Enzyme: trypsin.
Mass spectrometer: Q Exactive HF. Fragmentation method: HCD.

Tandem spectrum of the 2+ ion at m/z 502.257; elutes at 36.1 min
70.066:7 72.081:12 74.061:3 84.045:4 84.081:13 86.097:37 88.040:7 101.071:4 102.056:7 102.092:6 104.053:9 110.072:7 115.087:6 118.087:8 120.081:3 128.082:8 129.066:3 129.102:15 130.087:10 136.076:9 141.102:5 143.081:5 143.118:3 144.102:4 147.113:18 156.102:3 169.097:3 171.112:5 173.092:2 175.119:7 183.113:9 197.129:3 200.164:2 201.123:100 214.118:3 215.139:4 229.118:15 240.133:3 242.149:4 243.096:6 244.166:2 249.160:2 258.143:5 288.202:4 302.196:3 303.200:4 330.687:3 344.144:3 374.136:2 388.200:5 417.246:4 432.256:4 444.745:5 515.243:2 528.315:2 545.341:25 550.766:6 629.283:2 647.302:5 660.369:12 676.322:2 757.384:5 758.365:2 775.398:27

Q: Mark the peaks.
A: 201.12 is a2, 86.10 is immonium L/I, 775.40 is y6, 545.34 is y4, 147.11 is y1, 129.10 is y1-18, 229.12 is b2, 84.08 is immonium K-17, 660.37 is y5, 130.09 is y1-17, 88.04 is a1, 102.06 is immonium E, 444.75 is y7^2, 258.14 is y2-18, 757.38 is y6-18, 388.20 is y6^2, 84.05 is immonium E-18, 432.26 is y3, 330.69 is y5^2, 344.14 is b3, 528.32 is y4-17, 758.37 is y6-17

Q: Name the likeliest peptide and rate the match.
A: DLDDLREK, confident, 99%

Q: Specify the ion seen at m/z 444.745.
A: m/z 444.745 is identified as y7^2, representing the last 7 residues (LDDLREK), charge 2+.

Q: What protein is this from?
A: Rootletin-like coiled-coil domain-containing protein (lfi-1, A0A5E4LWV7, Caenorhabditis elegans), residues 804 to 811.